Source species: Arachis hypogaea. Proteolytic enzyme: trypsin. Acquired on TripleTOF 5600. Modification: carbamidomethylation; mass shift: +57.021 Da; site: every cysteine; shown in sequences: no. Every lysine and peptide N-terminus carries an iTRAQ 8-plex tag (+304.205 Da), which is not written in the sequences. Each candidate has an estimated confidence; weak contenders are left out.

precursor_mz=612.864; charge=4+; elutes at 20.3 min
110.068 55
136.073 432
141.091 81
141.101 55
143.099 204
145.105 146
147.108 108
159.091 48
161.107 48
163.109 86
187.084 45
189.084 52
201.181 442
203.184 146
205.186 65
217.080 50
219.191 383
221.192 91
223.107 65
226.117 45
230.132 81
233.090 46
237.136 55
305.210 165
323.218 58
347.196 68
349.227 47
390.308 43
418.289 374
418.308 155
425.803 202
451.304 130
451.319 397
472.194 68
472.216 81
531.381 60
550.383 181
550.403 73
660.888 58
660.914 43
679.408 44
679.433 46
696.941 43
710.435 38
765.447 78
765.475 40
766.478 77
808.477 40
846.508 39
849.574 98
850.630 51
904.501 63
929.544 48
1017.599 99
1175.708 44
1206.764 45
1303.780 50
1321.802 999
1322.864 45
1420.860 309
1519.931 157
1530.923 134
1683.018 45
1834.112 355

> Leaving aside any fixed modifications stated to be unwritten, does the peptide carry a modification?
Modifications to report: none.

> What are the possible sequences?
LKPTSADVVYSEVK
How sure: 99%

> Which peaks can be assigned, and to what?
immonium Y 136.073, int(SE) 217.080, cleaved tag 305.210, a1 390.308, b1 418.289, b2²⁺ 425.803, y1 451.319, y2 550.383, y3 679.433, b6 1206.764, b7-H2O 1303.780, b7 1321.802, b8 1420.860, b9 1519.931, b10 1683.018

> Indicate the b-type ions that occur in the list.
b1, b2, b6, b7, b8, b9 and b10.

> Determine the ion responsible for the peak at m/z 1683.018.
Peak at m/z 1683.018, assigned b10: the first 10 residues (LKPTSADVVY), charge 1+.